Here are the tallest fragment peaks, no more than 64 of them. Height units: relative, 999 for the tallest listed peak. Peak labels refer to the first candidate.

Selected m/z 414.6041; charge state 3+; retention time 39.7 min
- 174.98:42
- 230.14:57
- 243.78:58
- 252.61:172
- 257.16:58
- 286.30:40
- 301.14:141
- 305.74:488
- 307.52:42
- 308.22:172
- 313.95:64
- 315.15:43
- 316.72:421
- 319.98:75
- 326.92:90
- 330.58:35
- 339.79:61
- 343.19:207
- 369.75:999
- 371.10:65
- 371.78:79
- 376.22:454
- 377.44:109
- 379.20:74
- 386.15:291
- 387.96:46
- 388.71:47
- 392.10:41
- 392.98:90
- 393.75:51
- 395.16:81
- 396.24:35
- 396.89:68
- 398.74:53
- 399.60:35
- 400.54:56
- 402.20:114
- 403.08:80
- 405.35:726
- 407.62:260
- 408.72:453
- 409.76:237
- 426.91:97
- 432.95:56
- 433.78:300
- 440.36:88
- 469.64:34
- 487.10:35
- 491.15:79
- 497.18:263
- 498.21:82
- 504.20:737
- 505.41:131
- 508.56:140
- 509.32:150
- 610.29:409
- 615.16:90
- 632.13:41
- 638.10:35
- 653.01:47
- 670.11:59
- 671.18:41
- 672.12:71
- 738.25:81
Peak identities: y2 2+ at 252.61; a1 at 301.14; b4 2+ at 305.74; y3 2+ at 316.72; b5 2+ at 369.75; y1 at 376.22; b6 2+ at 433.78; b3 at 497.18; b3 M+1 at 498.21; y2 at 504.20; b4 at 610.29; b5 at 738.25
Likeliest peptide: (+229.16)-VPAIQQK(+229.16) (0.95)
Mods: a TMT 6/10/11-plex tag on the N-terminus and a TMT 6/10/11-plex tag on K7; Formula: C51[13C]8H102N12[15N]2O14; Monoisotopic mass: 1240.7909 Da; Intensity explained: 46%; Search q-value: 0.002; Species: Mus musculus; Measured neutral mass: 1240.790 Da

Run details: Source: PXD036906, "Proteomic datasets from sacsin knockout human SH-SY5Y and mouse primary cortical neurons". Source organism: Mus musculus. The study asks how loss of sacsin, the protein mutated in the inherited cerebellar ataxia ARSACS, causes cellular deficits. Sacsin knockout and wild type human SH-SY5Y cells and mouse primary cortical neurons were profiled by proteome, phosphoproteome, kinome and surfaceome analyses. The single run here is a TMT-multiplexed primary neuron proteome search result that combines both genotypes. The proteins were cleaved with trypsin. Fragment ions were generated by CID. Low-resolution MS/MS; allow 0.5 m/z on fragment masses.